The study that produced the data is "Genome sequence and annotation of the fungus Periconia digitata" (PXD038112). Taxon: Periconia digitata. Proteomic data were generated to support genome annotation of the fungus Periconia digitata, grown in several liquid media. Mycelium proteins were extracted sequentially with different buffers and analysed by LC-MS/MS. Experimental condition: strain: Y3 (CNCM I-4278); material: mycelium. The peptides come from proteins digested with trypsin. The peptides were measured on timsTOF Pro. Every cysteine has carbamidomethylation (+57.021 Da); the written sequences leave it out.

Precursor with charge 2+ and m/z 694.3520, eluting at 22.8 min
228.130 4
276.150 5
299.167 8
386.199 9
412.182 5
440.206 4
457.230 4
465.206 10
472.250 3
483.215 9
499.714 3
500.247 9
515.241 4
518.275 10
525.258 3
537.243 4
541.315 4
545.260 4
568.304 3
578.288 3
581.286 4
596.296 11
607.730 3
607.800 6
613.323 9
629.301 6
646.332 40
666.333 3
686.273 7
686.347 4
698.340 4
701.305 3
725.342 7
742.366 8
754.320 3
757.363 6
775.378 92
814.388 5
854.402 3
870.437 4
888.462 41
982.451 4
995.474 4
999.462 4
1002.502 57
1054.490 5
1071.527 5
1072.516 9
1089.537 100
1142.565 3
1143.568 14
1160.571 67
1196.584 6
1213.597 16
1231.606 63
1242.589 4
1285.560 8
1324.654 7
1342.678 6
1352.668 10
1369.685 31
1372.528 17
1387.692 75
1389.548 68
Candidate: GVAASNLEQEIEK (0.99)
Calculated monoisotopic mass: 1386.6991 Da | Matched intensity: 72% | Backbone bonds with an ion: 10 of 12 | Protein: SAP domain-containing protein (PDIGIT_LOCUS9185, A0A9W4XPK5) | Protein positions: 147-159 | Species: Periconia digitata | Residues the ladder does not order: G1-V2, E12-K13
Ions assigned:
228.130 4 b3
276.150 5 y2
299.167 8 b4
386.199 9 b5
412.182 5 ?
440.206 4 ?
457.230 4 ?
465.206 10 ?
472.250 3 a6
483.215 9 b6-NH3
499.714 3 ?
500.247 9 b6
515.241 4 ?
518.275 10 y4
525.258 3 ?
537.243 4 ?
541.315 4 ?
545.260 4 y9++
568.304 3 ?
578.288 3 ?
581.286 4 ?
596.296 11 b7-NH3
607.730 3 ?
607.800 6 y11-NH3++
613.323 9 b7
629.301 6 y5-NH3
646.332 40 y5
666.333 3 ?
686.273 7 ?
686.347 4 ?
698.340 4 ?
701.305 3 ?
725.342 7 b8-NH3
742.366 8 b8
754.320 3 ?
757.363 6 y6-H2O
775.378 92 y6
814.388 5 ?
854.402 3 ?
870.437 4 b9
888.462 41 y7
982.451 4 b10-NH3
995.474 4 ?
999.462 4 b10
1002.502 57 y8
1054.490 5 ?
1071.527 5 y9-H2O
1072.516 9 y9-NH3
1089.537 100 y9
1142.565 3 y10-H2O
1143.568 14 ?
1160.571 67 y10
1196.584 6 ?
1213.597 16 y11-H2O
1231.606 63 y11
1242.589 4 ?
1285.560 8 ?
1324.654 7 ?
1342.678 6 ?
1352.668 10 ?
1369.685 31 ?
1372.528 17 ?
1387.692 75 prec
1389.548 68 ?